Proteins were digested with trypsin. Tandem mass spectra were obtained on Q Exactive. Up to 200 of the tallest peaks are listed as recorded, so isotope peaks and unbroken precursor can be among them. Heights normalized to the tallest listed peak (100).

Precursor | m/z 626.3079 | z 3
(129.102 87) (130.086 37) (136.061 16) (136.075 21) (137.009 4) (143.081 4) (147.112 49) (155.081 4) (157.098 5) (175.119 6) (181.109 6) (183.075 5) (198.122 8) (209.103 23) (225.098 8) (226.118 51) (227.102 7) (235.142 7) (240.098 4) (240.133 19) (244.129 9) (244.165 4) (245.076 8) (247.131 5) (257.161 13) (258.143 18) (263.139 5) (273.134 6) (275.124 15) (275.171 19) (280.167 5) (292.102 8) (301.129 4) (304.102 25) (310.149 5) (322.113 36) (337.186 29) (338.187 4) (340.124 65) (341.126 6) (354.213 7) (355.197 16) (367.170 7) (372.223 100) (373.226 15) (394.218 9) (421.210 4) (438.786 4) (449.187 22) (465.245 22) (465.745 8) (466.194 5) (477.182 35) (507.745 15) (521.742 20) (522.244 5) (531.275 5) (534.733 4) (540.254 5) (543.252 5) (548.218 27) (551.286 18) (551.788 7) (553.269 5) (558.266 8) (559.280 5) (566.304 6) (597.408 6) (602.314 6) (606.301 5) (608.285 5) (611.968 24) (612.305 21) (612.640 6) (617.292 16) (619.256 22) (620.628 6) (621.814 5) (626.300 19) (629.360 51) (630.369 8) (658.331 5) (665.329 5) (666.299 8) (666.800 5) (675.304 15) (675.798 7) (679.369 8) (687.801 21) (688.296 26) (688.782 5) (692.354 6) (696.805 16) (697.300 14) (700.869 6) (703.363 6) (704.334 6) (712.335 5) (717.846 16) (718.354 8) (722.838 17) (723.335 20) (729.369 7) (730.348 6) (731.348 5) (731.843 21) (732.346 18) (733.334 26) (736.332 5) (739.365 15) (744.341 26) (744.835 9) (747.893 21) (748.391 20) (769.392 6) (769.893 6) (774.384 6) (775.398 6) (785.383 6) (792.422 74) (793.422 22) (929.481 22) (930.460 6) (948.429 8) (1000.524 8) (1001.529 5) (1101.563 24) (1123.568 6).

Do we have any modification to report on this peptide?
Yes. What should be reported: citrullination on R7.

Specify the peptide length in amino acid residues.
17 amino acid residues.

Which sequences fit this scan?
DSHHAAR(cit)TAHYGSLPQK
Probability correct: 0.90

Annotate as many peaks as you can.
mz,ion
147.112,y1
275.171,y2
372.223,y3
629.360,y6
792.422,y7
929.481,y8
465.245,y8++
1000.524,y9
1101.563,y10
551.286,y10++
700.869,y13++
769.392,y14++
340.124,b3
477.182,b4
548.218,b5
619.256,b6
948.429,b9
696.805,b13++
129.102,y1-H2O
130.086,y1-NH3
257.161,y2-H2O
258.143,y2-NH3
354.213,y3-H2O
355.197,y3-NH3
775.398,y7-NH3
692.354,y13-NH3++
322.113,b3-H2O
301.129,b6-H2O++
534.733,b10-NH3++
687.801,b13-H2O++
688.296,b13-NH3++
744.341,b14-H2O++
449.187,a4
620.628,prec-NH3+++
626.300,prec+++
143.081,int(AA)
181.109,int(HA-CO)
198.122,int(PQ-CO)
209.103,int(HA)
225.098,int(SH)
226.118,int(PQ)
247.131,int(HH-CO)
275.124,int(HH)
310.149,int(TAH)
421.210,int(YGSL)
136.075,Imm-Y
341.126,b3 M+1
373.226,y3 M+1
465.745,y8++ M+1
551.788,y10++ M+1
630.369,y6 M+1
769.893,y14++ M+1
793.422,y7 M+1
1001.529,y9 M+1

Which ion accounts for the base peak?
The peak at m/z 372.223 comes from y3, that is, the last 3 residues (PQK), charge 1+.

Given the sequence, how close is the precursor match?
Taking 626.3065 as the calculated m/z, the error equals +2.3 ppm.

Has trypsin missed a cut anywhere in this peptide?
Zero missed sites.